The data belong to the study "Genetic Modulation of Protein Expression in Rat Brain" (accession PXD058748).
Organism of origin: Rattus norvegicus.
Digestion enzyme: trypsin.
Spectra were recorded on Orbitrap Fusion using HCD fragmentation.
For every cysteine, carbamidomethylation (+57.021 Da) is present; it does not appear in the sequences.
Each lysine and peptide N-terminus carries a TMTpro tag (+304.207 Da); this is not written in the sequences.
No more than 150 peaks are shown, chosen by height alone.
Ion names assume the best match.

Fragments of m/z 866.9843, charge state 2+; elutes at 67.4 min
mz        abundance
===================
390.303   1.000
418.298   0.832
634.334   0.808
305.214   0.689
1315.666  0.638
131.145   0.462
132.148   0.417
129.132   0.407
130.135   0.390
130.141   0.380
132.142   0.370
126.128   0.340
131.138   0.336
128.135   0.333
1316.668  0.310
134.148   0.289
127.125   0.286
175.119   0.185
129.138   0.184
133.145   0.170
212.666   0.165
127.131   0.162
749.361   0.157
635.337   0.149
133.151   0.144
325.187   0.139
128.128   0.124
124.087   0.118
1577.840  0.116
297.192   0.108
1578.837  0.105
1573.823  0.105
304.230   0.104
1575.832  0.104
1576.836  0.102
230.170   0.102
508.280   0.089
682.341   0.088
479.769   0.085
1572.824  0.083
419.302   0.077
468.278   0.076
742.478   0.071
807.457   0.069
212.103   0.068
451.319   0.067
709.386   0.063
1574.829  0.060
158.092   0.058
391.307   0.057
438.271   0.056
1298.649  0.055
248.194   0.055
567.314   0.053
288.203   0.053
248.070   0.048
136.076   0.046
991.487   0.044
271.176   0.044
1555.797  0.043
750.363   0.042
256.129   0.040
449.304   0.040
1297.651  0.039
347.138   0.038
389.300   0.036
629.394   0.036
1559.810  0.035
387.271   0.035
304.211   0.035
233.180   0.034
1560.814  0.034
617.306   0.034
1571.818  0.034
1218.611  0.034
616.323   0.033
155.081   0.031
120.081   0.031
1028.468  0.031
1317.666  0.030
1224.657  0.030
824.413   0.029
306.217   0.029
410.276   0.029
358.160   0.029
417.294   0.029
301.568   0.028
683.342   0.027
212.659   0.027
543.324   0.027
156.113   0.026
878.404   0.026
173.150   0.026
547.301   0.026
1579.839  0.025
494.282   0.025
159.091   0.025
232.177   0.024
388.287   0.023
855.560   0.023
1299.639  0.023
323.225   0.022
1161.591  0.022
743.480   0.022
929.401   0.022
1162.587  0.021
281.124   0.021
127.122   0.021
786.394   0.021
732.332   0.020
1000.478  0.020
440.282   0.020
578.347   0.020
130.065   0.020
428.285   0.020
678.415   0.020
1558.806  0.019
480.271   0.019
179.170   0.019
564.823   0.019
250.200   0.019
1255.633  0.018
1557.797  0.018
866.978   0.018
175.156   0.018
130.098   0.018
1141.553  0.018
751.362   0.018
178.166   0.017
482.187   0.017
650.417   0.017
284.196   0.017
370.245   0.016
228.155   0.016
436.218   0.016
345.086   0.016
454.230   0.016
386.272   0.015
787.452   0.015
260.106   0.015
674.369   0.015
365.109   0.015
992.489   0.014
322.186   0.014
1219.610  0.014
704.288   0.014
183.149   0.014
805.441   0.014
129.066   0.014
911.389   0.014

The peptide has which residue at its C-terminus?
Arginine [R].

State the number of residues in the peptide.
A total of 13 residues.

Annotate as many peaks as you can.
y(1): 175.119
y(2): 288.203
y(3): 387.271
y(4): 547.301
y(5): 634.334
y(6): 749.361
y(7): 878.404
y(8): 991.487
y(10): 1161.591
y(11): 1218.611
y(12): 1315.666
b(1): 418.298
b(4): 629.394
b(5): 742.478
b(6): 855.560
y(1)-NH3: 158.092
y(2)-NH3: 271.176
y(3)-NH3: 370.245
y(5)-H2O: 616.323
y(5)-NH3: 617.306
y(6)-NH3: 732.332
y(12)-H2O: 1297.651
y(12)-NH3: 1298.649
a(1): 390.303
prec(2+): 866.978
internal PG: 155.081
internal PGG: 212.103
internal SC: 248.070
internal CV: 260.106
internal GII: 284.196
internal PGGI: 325.187
internal SCV: 347.138
internal IED: 358.160
internal PGGII: 438.271
internal PGGIIE: 567.314
whole tag: 305.214
reporter ion: 126.128
reporter ion: 127.122
reporter ion: 127.125
reporter ion: 127.131
reporter ion: 128.128
reporter ion: 128.135
reporter ion: 129.132
reporter ion: 129.138
reporter ion: 130.135
reporter ion: 130.141
reporter ion: 131.138
reporter ion: 131.145
reporter ion: 132.142
reporter ion: 132.148
reporter ion: 133.145
reporter ion: 133.151
reporter ion: 134.148
whole tag iso1: 306.217
a(1) iso1: 391.307
b(1) iso1: 419.302
y(5) iso1: 635.337
b(5) iso1: 743.480
y(6) iso1: 750.363
y(6) iso2: 751.362
y(8) iso1: 992.489
y(10) iso1: 1162.587
y(11) iso1: 1219.610
y(12) iso1: 1316.668
y(12) iso2: 1317.666

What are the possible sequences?
  IPGGIIEDSCVLR (confidence 99%)

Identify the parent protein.
T-complex protein 1 subunit gamma (Cct3, Q6P502), residues 204 to 216.